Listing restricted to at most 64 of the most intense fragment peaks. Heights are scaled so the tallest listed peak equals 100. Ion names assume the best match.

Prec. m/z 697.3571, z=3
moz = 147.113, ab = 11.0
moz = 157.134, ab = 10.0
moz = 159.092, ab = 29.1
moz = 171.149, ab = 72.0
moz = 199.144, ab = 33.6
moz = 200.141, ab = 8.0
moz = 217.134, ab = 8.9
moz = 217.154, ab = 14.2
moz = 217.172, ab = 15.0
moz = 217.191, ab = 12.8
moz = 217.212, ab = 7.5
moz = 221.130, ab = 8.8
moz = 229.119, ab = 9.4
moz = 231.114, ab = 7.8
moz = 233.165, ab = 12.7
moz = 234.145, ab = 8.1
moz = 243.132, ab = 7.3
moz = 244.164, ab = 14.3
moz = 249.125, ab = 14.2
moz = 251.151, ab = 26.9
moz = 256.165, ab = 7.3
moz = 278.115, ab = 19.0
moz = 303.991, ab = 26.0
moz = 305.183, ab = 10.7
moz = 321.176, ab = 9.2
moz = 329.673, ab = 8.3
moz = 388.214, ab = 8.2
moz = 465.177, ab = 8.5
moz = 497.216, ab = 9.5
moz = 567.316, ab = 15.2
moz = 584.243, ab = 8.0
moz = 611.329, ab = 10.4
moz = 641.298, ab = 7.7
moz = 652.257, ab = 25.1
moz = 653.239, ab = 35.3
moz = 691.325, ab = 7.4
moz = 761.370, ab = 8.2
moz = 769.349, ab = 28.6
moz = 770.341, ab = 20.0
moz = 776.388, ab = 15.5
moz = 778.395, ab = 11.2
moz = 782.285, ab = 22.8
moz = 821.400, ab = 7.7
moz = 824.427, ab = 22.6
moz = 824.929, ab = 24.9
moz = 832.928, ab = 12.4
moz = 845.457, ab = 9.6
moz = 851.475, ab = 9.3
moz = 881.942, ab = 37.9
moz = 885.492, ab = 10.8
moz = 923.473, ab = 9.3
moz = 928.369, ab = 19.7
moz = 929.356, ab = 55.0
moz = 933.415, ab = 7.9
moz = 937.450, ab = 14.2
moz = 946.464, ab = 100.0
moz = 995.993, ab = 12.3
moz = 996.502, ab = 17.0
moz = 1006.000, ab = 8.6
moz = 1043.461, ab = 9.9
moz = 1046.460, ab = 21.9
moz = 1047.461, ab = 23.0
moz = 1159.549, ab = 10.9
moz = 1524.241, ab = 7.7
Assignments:
147.113  y(1)
234.145  y(2)
321.176  y(3)
567.316  y(5)
824.427  y(15)++
881.942  y(16)++
946.464  y(17)++
995.993  y(18)++
199.144  b(2)
937.450  y(17)-H2O++
171.149  a(2)
159.092  imm(W)
824.929  y(15)++ isotope
996.502  y(18)++ isotope
Candidate: VVEDGARLPGEDWVFVSSK
Probability: 0.90
PTMs: none; Molecular formula: C94H144N24O30; Precursor mass error: +0.7 ppm; Matched intensity: 37%; Cleavages seen: 8 of 18; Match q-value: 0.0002; Taxon: Bos taurus; Observed mass: 2089.049 Da

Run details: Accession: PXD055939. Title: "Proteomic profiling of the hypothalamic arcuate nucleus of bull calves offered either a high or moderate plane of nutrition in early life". The sample was sourced from Bos taurus. Recorded for this sample: material: hypothalamic arcuate nucleus. Proteins were proteolysed with trypsin. The instrument in this experiment was Q Exactive HF; ions were fragmented by HCD.